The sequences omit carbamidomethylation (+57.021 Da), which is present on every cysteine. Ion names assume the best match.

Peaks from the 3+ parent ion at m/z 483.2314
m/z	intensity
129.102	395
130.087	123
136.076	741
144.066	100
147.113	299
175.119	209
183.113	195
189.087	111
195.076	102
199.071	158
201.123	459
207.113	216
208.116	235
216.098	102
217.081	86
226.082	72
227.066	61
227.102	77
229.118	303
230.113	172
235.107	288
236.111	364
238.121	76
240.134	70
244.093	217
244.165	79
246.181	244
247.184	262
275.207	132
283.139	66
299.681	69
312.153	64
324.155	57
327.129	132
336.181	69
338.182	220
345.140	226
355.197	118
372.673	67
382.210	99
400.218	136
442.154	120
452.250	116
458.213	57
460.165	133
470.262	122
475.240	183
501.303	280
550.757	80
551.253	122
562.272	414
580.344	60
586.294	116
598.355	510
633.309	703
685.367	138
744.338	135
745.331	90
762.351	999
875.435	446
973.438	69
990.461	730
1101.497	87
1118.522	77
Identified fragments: 136.076 Y immonium, 175.119 y1, 189.087 int DT-CO, 199.071 int DT-H2O, 201.123 a2, 216.098 int QD-CO, 217.081 int DT, 229.118 b2, 230.113 int TQ, 238.121 y3^2+, 244.093 int QD, 312.153 b3-H2O, 327.129 int DTQ-H2O, 338.182 y2, 345.140 int DTQ, 372.673 y6-H2O^2+, 458.213 y3-NH3, 460.165 int DTQD, 475.240 y3, 550.757 y9-H2O^2+, 551.253 y9-NH3^2+, 562.272 y4, 633.309 y5, 744.338 y6-H2O, 745.331 y6-NH3, 762.351 y6, 875.435 y7, 973.438 b9, 990.461 y8, 1101.497 y9-NH3, 1118.522 y9
Candidate peptides:
1. IDTQDIEASHYR (prob. 0.99)
Modified residues: none | Monoisotopic mass: 1446.6739 Da | Explained intensity: 59% | Backbone bonds with an ion: 10 of 11 | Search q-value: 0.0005 | Protein match: Complement C5 (C5, P01031) | Residues whose order the peaks leave open: I1-D2
Apparently also in the isolation window: GDKVWVYPPEKK/3 at m/z 482.60, with 147.113 y1, 275.207 y2, 400.218 b4, 501.303 y4, 586.294 b5, 598.355 y5, 685.367 b6

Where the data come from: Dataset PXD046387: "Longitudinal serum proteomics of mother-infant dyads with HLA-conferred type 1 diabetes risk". The sample was taken from Homo sapiens. The sample: material: serum; clinical group: HLA-conferred type 1 diabetes risk. The protease used was trypsin. For these measurements the instrument was Q Exactive HF and fragmentation was done by HCD.